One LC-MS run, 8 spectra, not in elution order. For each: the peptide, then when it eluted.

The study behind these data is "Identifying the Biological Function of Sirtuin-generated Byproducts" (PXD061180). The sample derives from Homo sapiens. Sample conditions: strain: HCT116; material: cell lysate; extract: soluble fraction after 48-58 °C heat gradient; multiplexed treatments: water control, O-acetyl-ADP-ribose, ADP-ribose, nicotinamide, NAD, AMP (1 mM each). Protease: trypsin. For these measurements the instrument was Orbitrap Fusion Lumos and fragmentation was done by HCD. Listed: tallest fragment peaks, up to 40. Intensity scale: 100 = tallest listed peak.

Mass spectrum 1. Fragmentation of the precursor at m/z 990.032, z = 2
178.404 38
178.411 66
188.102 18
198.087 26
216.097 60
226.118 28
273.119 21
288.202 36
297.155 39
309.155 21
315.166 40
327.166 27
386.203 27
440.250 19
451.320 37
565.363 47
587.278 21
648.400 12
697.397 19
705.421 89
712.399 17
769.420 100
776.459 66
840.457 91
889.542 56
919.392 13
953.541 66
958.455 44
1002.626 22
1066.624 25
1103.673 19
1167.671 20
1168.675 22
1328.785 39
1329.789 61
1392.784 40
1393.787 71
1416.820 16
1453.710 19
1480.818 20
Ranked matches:
  NTVANSPQTLLAGM(ox)NK(tmtpro), very strong, 99%
Matched peaks: a2 = 188.10, b2-H2O = 198.09, b2 = 216.10, int(PQ) = 226.12, int(ANS) = 273.12, b3-H2O = 297.16, int(PQT-H2O) = 309.16, b3 = 315.17, int(PQT) = 327.17, b4 = 386.20, int(PQTL) = 440.25, y1 = 451.32, y2 = 565.36, b6 = 587.28, y3-CH4SO = 648.40, y4-CH4SO = 705.42, y3 = 712.40, y4 = 769.42, y5-CH4SO = 776.46, y5 = 840.46, y6-CH4SO = 889.54, y6 = 953.54, y7-CH4SO = 1002.63, y7 = 1066.62, y8-CH4SO = 1103.67, y8 = 1167.67, y8 M+1 = 1168.68, y10-CH4SO = 1328.79, y10-CH4SO M+1 = 1329.79, y10 = 1392.78
RT: 26.0 min

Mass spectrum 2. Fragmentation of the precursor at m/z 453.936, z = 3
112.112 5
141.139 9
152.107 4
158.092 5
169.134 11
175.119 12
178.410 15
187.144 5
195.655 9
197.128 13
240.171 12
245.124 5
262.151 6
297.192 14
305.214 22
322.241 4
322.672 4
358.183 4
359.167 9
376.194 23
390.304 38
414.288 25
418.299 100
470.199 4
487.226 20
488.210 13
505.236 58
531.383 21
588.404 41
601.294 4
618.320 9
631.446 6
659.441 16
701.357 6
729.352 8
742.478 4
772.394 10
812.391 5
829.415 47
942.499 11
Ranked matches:
  (tmtpro)-ILGAT(-h2o)IENSR, strong, 90%
Matched peaks: y1-NH3 = 158.09, int(T(-h2o)I-CO) = 169.13, y1 = 175.12, int(T(-h2o)I) = 197.13, y2-NH3 = 245.12, y2 = 262.15, cleaved tag = 305.21, y3-H2O = 358.18, y3-NH3 = 359.17, y3 = 376.19, a1 = 390.30, b1 = 418.30, y4-H2O = 487.23, y4-NH3 = 488.21, y4 = 505.24, b2 = 531.38, b3 = 588.40, y5-NH3 = 601.29, y5 = 618.32, a4 = 631.45, b4 = 659.44, y6 = 701.36, b5 = 742.48, y7 = 772.39, y8-NH3 = 812.39, y8 = 829.42, y9 = 942.50
RT: 32.7 min

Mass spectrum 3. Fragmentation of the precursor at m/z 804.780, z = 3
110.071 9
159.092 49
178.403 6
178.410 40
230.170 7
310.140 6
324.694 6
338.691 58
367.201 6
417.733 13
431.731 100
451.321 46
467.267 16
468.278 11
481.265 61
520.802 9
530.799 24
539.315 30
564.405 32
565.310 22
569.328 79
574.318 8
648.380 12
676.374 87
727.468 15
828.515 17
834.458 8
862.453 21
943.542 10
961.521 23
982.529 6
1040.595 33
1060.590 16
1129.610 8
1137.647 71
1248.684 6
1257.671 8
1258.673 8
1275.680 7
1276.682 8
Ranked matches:
  (tmtpro)-YAHWVVSQPPDTYLK(tmtpro), very strong, 99%
Matched peaks: imm. H = 110.07, imm. W = 159.09, int(PPD) = 310.14, b3++ = 338.69, b4++ = 431.73, y1 = 451.32, b1 = 468.28, b5++ = 481.27, y6++ = 520.80, b6++ = 530.80, b2 = 539.32, y2 = 564.41, b7-H2O++ = 565.31, y7++ = 569.33, b7++ = 574.32, a3 = 648.38, b3 = 676.37, y3 = 727.47, y4 = 828.52, a4 = 834.46, b4 = 862.45, y5 = 943.54, b5 = 961.52, y6 = 1040.60, b6 = 1060.59, b7-H2O = 1129.61, y7 = 1137.65, y8-NH3 = 1248.68, b8-H2O = 1257.67, b8-H2O M+1 = 1258.67, b8 = 1275.68, b8 M+1 = 1276.68
RT: 59.5 min

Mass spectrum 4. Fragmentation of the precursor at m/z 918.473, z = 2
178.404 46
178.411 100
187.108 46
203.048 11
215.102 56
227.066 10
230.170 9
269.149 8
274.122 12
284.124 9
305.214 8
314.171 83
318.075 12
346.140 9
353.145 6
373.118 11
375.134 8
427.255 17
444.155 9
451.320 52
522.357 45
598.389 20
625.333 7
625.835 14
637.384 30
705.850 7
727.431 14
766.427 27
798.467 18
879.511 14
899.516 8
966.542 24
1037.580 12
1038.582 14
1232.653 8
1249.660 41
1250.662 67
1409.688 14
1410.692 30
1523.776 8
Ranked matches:
  DVVIC(cam)PDASLEDAK(tmtpro), very strong, 99%
Matched peaks: a2 = 187.11, b2 = 215.10, int(IC(cam)) = 274.12, int(PDA) = 284.12, cleaved tag = 305.21, b3 = 314.17, int(C(cam)PD) = 373.12, b4 = 427.26, int(C(cam)PDA) = 444.16, y1 = 451.32, y2 = 522.36, y9++ = 625.33, y3 = 637.38, y4 = 766.43, y5 = 879.51, y6 = 966.54, y7 = 1037.58, y7 M+1 = 1038.58, y9 = 1249.66, y10 = 1409.69
RT: 40.8 min

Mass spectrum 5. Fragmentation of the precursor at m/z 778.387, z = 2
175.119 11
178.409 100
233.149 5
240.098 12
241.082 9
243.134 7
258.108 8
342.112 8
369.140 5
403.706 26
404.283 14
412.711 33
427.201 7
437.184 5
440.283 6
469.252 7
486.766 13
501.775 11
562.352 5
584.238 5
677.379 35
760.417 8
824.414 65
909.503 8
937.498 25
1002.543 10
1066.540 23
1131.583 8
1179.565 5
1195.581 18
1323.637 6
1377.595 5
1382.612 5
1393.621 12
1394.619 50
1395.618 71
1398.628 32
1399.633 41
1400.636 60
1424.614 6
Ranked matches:
  (tmtpro)-VGTDM(ox)LEEQIT, strong, 90%
Matched peaks: y2 = 233.15, b1 = 404.28, b3 = 562.35, b4 = 677.38, b5-CH4SO = 760.42, b5 = 824.41, a6 = 909.50, b6 = 937.50, b7-CH4SO = 1002.54, b7 = 1066.54, b8-CH4SO = 1131.58, b8 = 1195.58, b9 = 1323.64
RT: 36.9 min

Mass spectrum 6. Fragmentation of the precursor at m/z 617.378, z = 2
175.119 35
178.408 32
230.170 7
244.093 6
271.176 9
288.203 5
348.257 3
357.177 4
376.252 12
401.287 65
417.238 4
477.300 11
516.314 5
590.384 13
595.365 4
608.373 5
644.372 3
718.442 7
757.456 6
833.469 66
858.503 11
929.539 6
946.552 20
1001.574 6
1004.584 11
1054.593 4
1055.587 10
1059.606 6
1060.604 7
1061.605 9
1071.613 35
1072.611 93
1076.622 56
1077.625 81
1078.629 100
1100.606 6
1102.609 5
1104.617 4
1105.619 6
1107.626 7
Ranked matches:
  (tmtpro)-ATLQDIIR, very strong, 99%
Matched peaks: y1 = 175.12, y2-NH3 = 271.18, y2 = 288.20, a1 = 348.26, int(LQD) = 357.18, b1 = 376.25, y3 = 401.29, b2 = 477.30, y4 = 516.31, b3 = 590.38, precursor-H2O++ = 608.37, y5 = 644.37, b4 = 718.44, y6 = 757.46, b5 = 833.47, y7 = 858.50, b6 = 946.55
RT: 43.2 min

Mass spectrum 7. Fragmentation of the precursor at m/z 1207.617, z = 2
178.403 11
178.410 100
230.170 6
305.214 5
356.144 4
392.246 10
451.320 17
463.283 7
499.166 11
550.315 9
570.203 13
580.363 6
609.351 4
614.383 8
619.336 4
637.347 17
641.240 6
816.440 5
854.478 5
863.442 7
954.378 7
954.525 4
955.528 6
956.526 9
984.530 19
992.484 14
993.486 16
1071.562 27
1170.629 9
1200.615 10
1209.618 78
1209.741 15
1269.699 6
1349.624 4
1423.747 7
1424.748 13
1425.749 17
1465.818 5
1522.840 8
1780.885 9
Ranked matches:
  (tmtpro)-SASSPEEPEEITC(cam)LEK(tmtpro), very strong, 99%
Matched peaks: cleaved tag = 305.21, b1 = 392.25, y1 = 451.32, b2 = 463.28, b3 = 550.32, y2 = 580.36, a4 = 609.35, b4-H2O = 619.34, b4 = 637.35, b6 = 863.44, y5 = 954.53, b7 = 992.48, b7 M+1 = 993.49
RT: 36.8 min

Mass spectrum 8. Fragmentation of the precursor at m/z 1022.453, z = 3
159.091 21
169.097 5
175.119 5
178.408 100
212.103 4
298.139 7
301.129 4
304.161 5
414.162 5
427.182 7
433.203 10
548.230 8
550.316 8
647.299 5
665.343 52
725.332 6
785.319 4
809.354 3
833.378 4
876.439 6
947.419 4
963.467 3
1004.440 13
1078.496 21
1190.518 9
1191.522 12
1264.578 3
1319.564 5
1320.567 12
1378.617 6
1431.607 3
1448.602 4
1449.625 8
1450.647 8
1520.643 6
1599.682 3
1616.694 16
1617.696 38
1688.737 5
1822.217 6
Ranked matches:
  (tmtpro)-SSADPNSDWNAPAEEWGNWVDEER, very strong, 99%
Matched peaks: imm. W = 159.09, int(AP) = 169.10, y1 = 175.12, int(PN) = 212.10, int(PAE) = 298.14, int(WN) = 301.13, y2 = 304.16, int(DPNS) = 414.16, int(PAEE) = 427.18, y3 = 433.20, y4 = 548.23, b3 = 550.32, y5 = 647.30, b4 = 665.34, y6 = 833.38, b6 = 876.44, y7 = 947.42, b7 = 963.47, y8 = 1004.44, b8 = 1078.50, y9 = 1190.52, y9 M+1 = 1191.52, b9 = 1264.58, y10 = 1319.56, b10 = 1378.62, y11 = 1448.60, y13-NH3 = 1599.68, y13 = 1616.69
RT: 68.9 min